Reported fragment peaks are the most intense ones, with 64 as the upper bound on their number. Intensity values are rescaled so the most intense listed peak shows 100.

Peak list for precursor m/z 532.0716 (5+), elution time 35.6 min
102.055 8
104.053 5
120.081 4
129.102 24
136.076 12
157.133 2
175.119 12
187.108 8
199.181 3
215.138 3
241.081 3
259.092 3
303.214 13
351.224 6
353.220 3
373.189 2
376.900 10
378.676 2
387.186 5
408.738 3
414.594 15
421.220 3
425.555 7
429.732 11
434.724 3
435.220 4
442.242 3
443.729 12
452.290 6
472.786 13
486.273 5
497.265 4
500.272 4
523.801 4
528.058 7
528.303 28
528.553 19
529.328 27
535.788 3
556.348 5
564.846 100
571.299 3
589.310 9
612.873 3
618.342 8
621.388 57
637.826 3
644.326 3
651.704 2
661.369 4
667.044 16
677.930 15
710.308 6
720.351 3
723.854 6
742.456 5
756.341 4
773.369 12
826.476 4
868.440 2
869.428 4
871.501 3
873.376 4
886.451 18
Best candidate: KEVKEEPAEAVGDWRKNIEDKAD (confidence 60%); alternatively another sequence or form (confidence 40%)
Measured neutral mass: 2655.322 Da
Assigned peaks: 102.055 -> imm E, 425.555 -> y10 3+, 535.788 -> y9-H2O 2+, 637.826 -> y10 2+, 723.854 -> y12 2+

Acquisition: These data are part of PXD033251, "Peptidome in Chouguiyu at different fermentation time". Source organism: Siniperca chuatsi. Conditions of this sample: material: fermented fish (Chouguiyu); treatment: spontaneous fermentation; time: 8 days fermentation; extract: peptide extract (0.01 M HCl, ethanol deproteinised). Which protease was used? None; the peptides were measured undigested. Acquisition details: instrument Q Exactive HF, fragmentation HCD.